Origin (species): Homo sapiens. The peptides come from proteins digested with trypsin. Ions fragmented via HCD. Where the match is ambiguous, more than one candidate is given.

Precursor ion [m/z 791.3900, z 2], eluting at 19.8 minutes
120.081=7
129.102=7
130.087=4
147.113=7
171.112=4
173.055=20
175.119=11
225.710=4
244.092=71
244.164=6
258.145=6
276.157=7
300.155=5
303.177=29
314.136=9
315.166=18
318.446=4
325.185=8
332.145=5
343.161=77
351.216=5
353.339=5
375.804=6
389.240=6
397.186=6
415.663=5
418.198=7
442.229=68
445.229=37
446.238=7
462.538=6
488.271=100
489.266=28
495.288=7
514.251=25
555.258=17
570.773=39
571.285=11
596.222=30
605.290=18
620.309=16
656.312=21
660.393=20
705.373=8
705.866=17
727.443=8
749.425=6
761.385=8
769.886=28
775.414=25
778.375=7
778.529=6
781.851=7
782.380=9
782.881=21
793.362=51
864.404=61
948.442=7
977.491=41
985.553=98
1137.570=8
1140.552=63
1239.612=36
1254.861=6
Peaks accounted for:
- 175.119: y1 +R
- 303.177: y3 +GA
- 418.198: y4 +D
- 555.258: y5 +H
- 656.312: y6 +T
- 793.362: y7 +H
- 397.186: y7^2
- 864.404: y8 +A
- 977.491: y9 +L
- 1140.552: y10 +Y
- 570.773: y10^2
- 1239.612: y11 +V
- 620.309: y11^2
- 705.373: y13^2 +AV
- 173.055: b1 +(+43.01)-E
- 244.092: b2 +A
- 343.161: b3 +V
- 442.229: b4 +V
- 605.290: b5 +Y
- 315.166: a3
- 782.380: parent-18^2
- 782.881: parent-17^2
- 171.112: internal AV
Likeliest peptide: (+43.01)-EAVVYLAHTHDGAR [99%]
Chemical formula: C68H104N22O22; Precursor mass error: -2.6 ppm; Explained intensity: 54%; Protein: Pumilio homolog 3 (PUM3, Q15397); Position in protein: 353-366; Protein's organism: Homo sapiens; Observed mass: 1580.765 Da